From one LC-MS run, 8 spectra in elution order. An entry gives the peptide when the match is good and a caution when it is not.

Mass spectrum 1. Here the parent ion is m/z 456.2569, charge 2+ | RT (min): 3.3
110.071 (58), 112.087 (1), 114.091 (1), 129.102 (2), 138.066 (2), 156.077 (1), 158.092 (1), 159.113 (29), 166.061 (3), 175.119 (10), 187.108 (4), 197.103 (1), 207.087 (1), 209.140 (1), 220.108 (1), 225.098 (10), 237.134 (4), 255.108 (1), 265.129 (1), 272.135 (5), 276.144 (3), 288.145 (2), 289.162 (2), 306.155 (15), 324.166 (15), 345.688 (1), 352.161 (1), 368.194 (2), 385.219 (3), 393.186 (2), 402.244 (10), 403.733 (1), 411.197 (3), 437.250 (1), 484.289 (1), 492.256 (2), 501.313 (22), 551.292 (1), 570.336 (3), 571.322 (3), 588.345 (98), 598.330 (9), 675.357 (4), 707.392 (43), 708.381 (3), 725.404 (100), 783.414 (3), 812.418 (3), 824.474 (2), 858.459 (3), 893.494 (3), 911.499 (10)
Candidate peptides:
  SVHSVINR (prob. 60%)
  SVHSVLNR (prob. 35%)
I/L variants: identical fragment masses.
Identified fragments (top candidate): y6 at 725.40; y5 at 588.35; Imm-H at 110.07; y6-H2O at 707.39; a2 at 159.11; y4 at 501.31; b3-H2O at 306.16; b3 at 324.17; internal-HS at 225.10; y3 at 402.24; parent at 911.50; y1 at 175.12; y2-NH3 at 272.14; internal-VH at 237.13; b2 at 187.11; y5-NH3 at 571.32; y6-NH3 at 708.38; y3-NH3 at 385.22; b4 at 411.20; y5-H2O at 570.34; y2 at 289.16; b4-H2O at 393.19; b5-H2O at 492.26; y7 at 824.47; internal-HSVI at 437.25; y1-NH3 at 158.09; Imm-R-NH3 at 112.09; internal-HS-H2O at 207.09; internal-HS-CO at 197.10; y7-H2O(2+) at 403.73; internal-VH-CO at 209.14; y4-NH3 at 484.29

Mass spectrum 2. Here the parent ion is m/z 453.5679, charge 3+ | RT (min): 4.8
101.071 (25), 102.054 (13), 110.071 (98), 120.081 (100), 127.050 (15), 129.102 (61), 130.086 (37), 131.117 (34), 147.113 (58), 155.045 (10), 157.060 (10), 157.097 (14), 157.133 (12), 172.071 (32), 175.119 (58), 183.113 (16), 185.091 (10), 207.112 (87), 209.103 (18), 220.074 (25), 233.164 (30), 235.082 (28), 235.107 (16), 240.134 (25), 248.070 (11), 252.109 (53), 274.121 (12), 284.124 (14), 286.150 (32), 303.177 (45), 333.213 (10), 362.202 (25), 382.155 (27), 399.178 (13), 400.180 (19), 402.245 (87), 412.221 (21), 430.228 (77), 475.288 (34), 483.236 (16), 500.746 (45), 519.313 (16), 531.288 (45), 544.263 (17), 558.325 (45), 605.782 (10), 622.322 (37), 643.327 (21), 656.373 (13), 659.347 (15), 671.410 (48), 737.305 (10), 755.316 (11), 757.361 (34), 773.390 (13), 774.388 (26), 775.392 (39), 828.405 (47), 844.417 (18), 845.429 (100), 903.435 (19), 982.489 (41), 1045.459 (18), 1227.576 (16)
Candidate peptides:
  QLVEETQEQVR (prob. 85%)
  QLVEETQEVQR (prob. 5%)
The peaks leave doubt about the order of one residue pair.
Calculated monoisotopic mass: 1357.6838 Da
Order not shown by the fragments: Q1-T6, Q9-V10
Identified fragments (top candidate): y3 at 402.25; y1 at 175.12; b7 at 828.41; y4 at 531.29; a1 at 101.07; y5 at 659.35; Imm-E at 102.05

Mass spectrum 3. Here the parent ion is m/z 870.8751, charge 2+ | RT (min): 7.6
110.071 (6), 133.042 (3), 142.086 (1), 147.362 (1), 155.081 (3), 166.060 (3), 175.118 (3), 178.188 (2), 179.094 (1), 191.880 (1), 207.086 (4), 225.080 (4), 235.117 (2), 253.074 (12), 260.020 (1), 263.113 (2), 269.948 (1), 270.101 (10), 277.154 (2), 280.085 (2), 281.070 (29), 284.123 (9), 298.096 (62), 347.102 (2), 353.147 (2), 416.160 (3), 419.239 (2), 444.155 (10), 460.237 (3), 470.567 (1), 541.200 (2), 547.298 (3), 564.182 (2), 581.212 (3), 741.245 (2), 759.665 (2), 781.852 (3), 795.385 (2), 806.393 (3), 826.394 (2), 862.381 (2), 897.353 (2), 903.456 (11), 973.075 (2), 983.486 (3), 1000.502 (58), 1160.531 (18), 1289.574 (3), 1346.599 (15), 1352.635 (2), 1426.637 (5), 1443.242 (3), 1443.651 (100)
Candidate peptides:
  C(+57.02)HPGEC(+57.02)PPC(+57.02)VQMLR (prob. 99%)
Calculated monoisotopic mass: 1739.7364 Da
Order not shown by the fragments: C1-H2, C9-V10, M12-L13
Identified fragments: y12 at 1443.65; b2 at 298.10; y8 at 1000.50; y9 at 1160.53; y11 at 1346.60; y7 at 903.46; a2 at 270.10; internal-PGEC(+57.02) at 444.16; internal-PGE at 284.12; Imm-H at 110.07; y12-NH3 at 1426.64; internal-PG at 155.08; y8-NH3 at 983.49; y6 at 806.39; y10 at 1289.57; y4 at 547.30; y13-H2O(2+) at 781.85; a1 at 133.04; y1 at 175.12; b5 at 581.21; b6 at 741.25; b2-H2O at 280.09; internal-GEC(+57.02) at 347.10; y3 at 419.24; internal-HP at 235.12

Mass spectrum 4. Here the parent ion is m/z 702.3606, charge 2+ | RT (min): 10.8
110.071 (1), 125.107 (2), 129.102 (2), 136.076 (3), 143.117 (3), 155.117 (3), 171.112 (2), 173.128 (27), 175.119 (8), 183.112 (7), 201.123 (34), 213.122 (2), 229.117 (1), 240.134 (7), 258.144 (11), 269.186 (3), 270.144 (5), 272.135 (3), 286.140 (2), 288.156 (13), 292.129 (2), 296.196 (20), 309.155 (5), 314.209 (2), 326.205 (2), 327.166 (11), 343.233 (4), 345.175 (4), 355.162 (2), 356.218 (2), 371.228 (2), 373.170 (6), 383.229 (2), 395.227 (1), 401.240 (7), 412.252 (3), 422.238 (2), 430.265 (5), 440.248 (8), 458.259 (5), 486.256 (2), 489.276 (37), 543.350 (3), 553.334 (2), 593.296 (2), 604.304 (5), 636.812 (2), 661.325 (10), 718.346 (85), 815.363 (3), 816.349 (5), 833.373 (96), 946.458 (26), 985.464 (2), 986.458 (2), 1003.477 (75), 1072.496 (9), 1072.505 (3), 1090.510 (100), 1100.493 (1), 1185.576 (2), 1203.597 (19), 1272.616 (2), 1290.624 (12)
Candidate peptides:
  LSLSGLDGGDSINR (prob. 99%)
Calculated monoisotopic mass: 1402.7052 Da
Order not shown by the fragments: S11-N13
Identified fragments: y11 at 1090.51; y8 at 833.37; y7 at 718.35; y10 at 1003.48; y4 at 489.28; b2 at 201.12; a2 at 173.13; y9 at 946.46; b3-H2O at 296.20; y12 at 1203.60; internal-SLS at 288.16; y13 at 1290.62; internal-LSG at 258.14; y6 at 661.33; y1 at 175.12; b5-H2O at 440.25; internal-LSG-H2O at 240.13; b4 at 401.24; b2-H2O at 183.11; internal-SGLD at 373.17; internal-SLS-H2O at 270.14; b5 at 458.26; y8-NH3 at 816.35; a5 at 430.27; y5 at 604.30; internal-SLSG at 345.18; y2-NH3 at 272.14; y11-H2O at 1072.51; internal-GL-CO at 143.12; y8-H2O at 815.36; b4-H2O at 383.23; y10-NH3 at 986.46; internal-GLD at 286.14; y13-H2O at 1272.62; internal-LSGL at 371.23; y12-H2O(2+) at 593.30; y12-H2O at 1185.58; internal-GL at 171.11; y10-H2O at 985.46; b3 at 314.21; b6-H2O at 553.33; y13-H2O(2+) at 636.81; internal-LD at 229.12

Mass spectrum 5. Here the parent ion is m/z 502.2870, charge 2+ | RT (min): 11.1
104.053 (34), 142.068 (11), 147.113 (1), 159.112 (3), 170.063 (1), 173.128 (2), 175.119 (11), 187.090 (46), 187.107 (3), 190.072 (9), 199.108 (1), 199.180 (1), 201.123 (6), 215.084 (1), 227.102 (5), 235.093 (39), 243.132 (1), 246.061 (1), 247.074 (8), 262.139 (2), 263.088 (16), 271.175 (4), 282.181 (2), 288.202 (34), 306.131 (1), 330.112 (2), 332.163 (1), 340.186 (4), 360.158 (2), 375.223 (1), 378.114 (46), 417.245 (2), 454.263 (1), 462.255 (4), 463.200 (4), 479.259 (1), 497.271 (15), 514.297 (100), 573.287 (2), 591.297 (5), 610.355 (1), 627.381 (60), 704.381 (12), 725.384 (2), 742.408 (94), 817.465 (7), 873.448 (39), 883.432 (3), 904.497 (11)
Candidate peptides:
  VSILESLDK (prob. 90%)
Calculated monoisotopic mass: 1002.5597 Da
Order not shown by the fragments: none
Identified fragments: y6 at 704.38; y8 at 904.50; y7 at 817.47; y5 at 591.30; y4 at 462.26; a2 at 159.11; b2 at 187.11; y2 at 262.14; b3-H2O at 282.18; y5-H2O at 573.29; y1 at 147.11; y3 at 375.22

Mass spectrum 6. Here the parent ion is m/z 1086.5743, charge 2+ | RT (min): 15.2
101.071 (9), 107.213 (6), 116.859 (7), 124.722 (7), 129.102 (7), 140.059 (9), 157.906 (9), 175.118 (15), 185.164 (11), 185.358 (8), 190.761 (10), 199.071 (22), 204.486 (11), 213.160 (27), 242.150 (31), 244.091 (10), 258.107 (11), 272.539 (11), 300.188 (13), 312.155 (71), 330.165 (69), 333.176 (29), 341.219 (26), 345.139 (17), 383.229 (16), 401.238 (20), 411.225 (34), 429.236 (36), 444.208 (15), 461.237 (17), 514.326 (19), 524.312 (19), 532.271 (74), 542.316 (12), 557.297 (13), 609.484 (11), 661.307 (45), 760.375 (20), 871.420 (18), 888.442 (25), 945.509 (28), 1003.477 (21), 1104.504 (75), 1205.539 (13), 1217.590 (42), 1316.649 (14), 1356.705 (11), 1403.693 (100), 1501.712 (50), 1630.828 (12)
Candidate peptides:
  ESLVLQVSVLTDQVEAQGEK (prob. 99%)
Calculated monoisotopic mass: 2171.1321 Da
Order not shown by the fragments: E1-L3, Q6-V7, G18-K20
Identified fragments: y13 at 1403.69; y10 at 1104.50; y5 at 532.27; b3-H2O at 312.16; b3 at 330.17; y6 at 661.31; y11 at 1217.59; b4 at 429.24; b4-H2O at 411.23; internal-LQ at 242.15; y3 at 333.18; internal-LV at 213.16; internal-VLQ at 341.22; y8 at 888.44; b2-H2O at 199.07; y9 at 1003.48; y7 at 760.38; a4 at 401.24; b5-H2O at 524.31; a5 at 514.33; y8-NH3 at 871.42; y4 at 461.24; internal-TDQ at 345.14; y4-NH3 at 444.21; y12 at 1316.65; internal-SLV at 300.19; y15 at 1630.83; b5 at 542.32; internal-LV-CO at 185.16; internal-DQ at 244.09; Imm-Q at 101.07; y1-H2O at 129.10

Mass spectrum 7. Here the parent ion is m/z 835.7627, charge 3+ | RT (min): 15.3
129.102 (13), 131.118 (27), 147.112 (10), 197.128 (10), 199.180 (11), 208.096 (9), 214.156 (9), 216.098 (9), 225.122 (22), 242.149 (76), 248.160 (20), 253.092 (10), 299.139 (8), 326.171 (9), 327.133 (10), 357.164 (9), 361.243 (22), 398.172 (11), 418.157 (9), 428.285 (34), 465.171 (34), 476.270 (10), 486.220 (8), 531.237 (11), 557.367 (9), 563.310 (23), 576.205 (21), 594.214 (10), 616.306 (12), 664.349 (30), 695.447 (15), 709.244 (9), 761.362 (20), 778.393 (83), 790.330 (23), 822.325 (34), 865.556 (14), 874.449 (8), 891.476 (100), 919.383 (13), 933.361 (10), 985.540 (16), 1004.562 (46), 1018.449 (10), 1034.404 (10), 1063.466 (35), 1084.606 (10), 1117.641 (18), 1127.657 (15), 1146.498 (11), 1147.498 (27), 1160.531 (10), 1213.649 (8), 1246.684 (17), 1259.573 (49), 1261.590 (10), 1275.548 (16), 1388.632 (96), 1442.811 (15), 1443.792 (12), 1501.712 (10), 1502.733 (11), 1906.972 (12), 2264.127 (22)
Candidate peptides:
  IQLDEPDHDPVEIILNTSDLTK (prob. 99%)
Calculated monoisotopic mass: 2504.2646 Da
Order not shown by the fragments: I1-Q2, L3-E5, P6-D9, T17-S18
Identified fragments: y8 at 891.48; b12 at 1388.63; y7 at 778.39; b2 at 242.15; y9 at 1004.56; b9 at 1063.47; internal-PDHD at 465.17; y6 at 664.35; y3 at 361.24; b2-NH3 at 225.12; y20 at 2264.13; y2 at 248.16; y7-NH3 at 761.36; y10 at 1117.64; y11 at 1246.68; y13 at 1442.81; y1-H2O at 129.10; y17 at 1906.97; y4 at 476.27; internal-DH at 253.09; y1 at 147.11; b10 at 1160.53; b13 at 1501.71; internal-PV at 197.13; internal-NTSD at 418.16; a2 at 214.16; internal-NT at 216.10; internal-PVE at 326.17; y8-NH3 at 874.45; internal-QLDE at 486.22

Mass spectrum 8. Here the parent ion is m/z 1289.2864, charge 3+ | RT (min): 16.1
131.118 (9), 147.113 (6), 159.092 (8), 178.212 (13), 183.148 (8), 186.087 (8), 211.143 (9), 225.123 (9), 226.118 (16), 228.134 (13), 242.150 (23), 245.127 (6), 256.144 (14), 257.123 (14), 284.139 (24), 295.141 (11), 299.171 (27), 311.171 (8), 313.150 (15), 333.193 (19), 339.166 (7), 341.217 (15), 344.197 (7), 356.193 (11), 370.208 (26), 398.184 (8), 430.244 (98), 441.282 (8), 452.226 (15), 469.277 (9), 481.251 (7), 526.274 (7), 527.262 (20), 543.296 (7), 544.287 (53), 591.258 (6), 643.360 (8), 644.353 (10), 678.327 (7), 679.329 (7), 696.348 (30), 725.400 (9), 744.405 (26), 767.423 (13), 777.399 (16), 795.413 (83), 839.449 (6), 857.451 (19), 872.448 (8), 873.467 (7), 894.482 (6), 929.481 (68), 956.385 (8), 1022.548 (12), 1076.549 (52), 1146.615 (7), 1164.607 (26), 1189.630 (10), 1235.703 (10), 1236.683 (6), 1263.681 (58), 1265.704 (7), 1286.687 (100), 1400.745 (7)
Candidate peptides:
  LQGAVPFVHTNVPQSMFSYDC(+57.02)SNPLFGQTVNPWK (prob. 99%)
Calculated monoisotopic mass: 3864.8392 Da
Order not shown by the fragments: L1-Q2, P6-N11, P13-S22, G27-Q28
Identified fragments: y11 at 1286.69; y3 at 430.24; y8 at 929.48; b12 at 1263.68; y4 at 544.29; y9 at 1076.55; internal-PFVHTN at 696.35; b3 at 299.17; b11 at 1164.61; b4 at 370.21; y6 at 744.41; internal-PW at 284.14; b2 at 242.15; y4-NH3 at 527.26; y2 at 333.19; internal-PQ at 226.12; internal-VHTN at 452.23; internal-PQS at 313.15; internal-QGA at 257.12; internal-PW-CO at 256.14; internal-GAV at 228.13; internal-QGAV at 356.19; internal-PQS-H2O at 295.14; y10 at 1189.63; internal-PL at 211.14; b5 at 469.28; b2-NH3 at 225.12; Imm-W at 159.09; internal-NVP at 311.17; a5 at 441.28; y5 at 643.36; internal-NPW at 398.18; internal-QG at 186.09; internal-PL-CO at 183.15; y4-H2O at 526.27; y12 at 1400.75; internal-VPF at 344.20; b11-H2O at 1146.62; internal-PF at 245.13; internal-PQSMF at 591.26; y1 at 147.11

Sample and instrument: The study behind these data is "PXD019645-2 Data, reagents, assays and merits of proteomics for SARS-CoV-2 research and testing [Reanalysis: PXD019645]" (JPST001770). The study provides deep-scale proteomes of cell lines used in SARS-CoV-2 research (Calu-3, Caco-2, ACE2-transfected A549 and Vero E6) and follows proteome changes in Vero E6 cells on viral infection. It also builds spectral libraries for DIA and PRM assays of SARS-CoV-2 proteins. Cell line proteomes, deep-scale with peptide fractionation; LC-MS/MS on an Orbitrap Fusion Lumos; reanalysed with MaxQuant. The peptides result from digestion with trypsin. The instrument in this experiment was Orbitrap Fusion Lumos.